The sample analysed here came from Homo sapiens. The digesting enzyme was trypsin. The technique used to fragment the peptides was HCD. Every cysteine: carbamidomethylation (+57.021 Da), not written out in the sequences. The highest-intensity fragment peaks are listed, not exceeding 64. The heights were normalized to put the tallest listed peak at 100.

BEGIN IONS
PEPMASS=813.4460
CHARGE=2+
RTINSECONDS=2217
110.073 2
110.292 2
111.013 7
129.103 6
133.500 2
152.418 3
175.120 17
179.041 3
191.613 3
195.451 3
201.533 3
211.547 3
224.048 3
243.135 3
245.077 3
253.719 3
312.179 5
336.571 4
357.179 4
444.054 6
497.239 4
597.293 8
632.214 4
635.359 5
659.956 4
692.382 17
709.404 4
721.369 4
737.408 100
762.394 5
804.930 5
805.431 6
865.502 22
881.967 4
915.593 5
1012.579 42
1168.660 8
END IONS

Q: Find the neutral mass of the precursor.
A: 1624.877 Da, the result of (m/z minus 1.00728) times 2.

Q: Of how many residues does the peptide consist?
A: It contains 14 residues.

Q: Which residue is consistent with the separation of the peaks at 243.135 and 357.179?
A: Taking the difference yields 114.044, in agreement with asparagine (N), residue mass 114.043.

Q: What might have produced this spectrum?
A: LENTGVFKPSQLHR - 99%

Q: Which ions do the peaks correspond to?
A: y_6 737.408, y_8 1012.579, y_7 865.502, y_1 175.120, y_12^2 692.382, y_10 1168.660, b_6-17 597.293, precursor-17^2+i 805.431, precursor-17^2 804.930, y_2 312.179, y_11^2 635.359, b_5-18 497.239, b_3 357.179, b_2 243.135, immonium H 110.073